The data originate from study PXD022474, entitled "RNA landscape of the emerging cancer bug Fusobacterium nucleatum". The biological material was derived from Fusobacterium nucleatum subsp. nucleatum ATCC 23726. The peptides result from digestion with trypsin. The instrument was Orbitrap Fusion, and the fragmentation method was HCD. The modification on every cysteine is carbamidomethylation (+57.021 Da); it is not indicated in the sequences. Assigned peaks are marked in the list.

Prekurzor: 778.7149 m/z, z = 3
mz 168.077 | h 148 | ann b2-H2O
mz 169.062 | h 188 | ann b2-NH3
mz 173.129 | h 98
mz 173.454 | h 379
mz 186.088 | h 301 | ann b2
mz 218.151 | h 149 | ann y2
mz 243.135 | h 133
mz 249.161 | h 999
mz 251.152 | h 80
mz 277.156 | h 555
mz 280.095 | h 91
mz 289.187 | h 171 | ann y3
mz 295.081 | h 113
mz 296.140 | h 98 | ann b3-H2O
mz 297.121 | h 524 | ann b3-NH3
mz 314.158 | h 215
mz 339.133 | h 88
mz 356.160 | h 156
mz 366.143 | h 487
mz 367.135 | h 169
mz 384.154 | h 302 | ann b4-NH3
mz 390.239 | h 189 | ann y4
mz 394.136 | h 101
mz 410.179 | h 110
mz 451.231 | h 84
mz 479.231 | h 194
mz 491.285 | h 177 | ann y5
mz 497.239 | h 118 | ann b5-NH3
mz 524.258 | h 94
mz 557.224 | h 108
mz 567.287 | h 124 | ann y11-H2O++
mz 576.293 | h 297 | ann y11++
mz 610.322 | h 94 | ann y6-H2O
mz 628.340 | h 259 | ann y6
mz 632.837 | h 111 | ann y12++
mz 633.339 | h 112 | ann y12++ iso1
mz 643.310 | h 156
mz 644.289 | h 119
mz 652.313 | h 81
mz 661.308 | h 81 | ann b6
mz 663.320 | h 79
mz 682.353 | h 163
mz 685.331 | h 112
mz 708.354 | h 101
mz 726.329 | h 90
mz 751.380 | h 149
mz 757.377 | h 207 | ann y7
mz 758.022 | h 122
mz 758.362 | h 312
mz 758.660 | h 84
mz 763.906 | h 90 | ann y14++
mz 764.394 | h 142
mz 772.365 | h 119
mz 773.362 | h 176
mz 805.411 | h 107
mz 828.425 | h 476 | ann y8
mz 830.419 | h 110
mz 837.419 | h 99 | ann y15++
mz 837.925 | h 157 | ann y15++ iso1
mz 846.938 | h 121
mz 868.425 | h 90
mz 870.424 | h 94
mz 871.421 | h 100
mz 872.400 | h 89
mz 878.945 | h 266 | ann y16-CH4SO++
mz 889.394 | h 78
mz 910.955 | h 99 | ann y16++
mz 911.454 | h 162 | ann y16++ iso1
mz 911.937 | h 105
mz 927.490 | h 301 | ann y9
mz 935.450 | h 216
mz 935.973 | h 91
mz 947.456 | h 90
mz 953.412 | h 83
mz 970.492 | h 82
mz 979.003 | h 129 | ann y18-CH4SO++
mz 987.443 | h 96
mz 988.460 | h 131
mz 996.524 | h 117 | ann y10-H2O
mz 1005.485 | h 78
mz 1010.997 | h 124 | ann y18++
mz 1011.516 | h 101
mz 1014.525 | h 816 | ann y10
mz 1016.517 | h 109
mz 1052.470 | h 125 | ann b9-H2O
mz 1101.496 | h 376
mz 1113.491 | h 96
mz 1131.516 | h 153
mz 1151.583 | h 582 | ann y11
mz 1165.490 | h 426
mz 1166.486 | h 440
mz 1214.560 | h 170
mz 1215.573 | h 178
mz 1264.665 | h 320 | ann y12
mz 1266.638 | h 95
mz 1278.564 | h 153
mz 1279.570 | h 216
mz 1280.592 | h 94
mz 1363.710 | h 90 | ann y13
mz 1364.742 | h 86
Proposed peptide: QGQSLM[+15.9949]M[+15.9949]YVIHSVAEHTTAAK (prob. 0.99)
Modified residues: oxidation on M6 and oxidation on M7
Monoisotopic mass: 2333.1144 Da
Precursor mass error: +3.6 ppm
Cleavages seen: 17 of 20
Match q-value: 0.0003
Organism: Fusobacterium nucleatum
Precursor neutral mass: 2333.123 Da